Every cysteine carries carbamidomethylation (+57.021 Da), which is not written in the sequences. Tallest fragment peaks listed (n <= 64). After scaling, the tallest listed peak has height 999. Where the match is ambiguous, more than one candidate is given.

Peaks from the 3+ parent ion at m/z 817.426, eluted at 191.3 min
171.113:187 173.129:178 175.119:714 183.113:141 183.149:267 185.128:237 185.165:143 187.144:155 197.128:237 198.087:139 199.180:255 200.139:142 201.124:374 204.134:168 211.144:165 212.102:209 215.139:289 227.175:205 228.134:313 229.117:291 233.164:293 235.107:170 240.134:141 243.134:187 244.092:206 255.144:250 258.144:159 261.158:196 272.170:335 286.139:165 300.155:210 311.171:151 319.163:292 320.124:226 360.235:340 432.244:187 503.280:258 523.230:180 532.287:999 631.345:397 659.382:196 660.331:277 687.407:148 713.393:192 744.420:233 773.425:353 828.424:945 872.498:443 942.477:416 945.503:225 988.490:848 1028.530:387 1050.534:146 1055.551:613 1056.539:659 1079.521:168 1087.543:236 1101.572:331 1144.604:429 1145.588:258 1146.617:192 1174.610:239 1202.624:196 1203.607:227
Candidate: RLGTGLDDLNFFIGDEALALDGK
Confidence in the match: 0.98
PTMs: none
Chemical formula: C109H172N28O36
Monoisotopic mass: 2449.2489 Da
Backbone bonds with an ion: 11 of 22
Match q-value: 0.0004
Protein match: Prolyl oligopeptidase (S09 family) (A0A3Q0KVF2)
Organism: Schistosoma mansoni
Precursor neutral mass: 2449.256 Da
Order taken from the database: R1-D7, L9-N10, G14-E16, A17-L18, G22-K23
Explained peaks:
204.13  y2
286.14  internal-GLD
300.16  internal-ALD
319.16  y3
432.24  y4
503.28  y5
687.41  y7
713.39  b7
828.42  b8
988.49  y10
1055.55  b10
1101.57  y11
1202.62  b11

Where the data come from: In terms of species, the sample is from Schistosoma mansoni. Sample details: material: male posterior third (back end); time: adult, 45 days after mouse infection; sex: male. Cleaved with trypsin.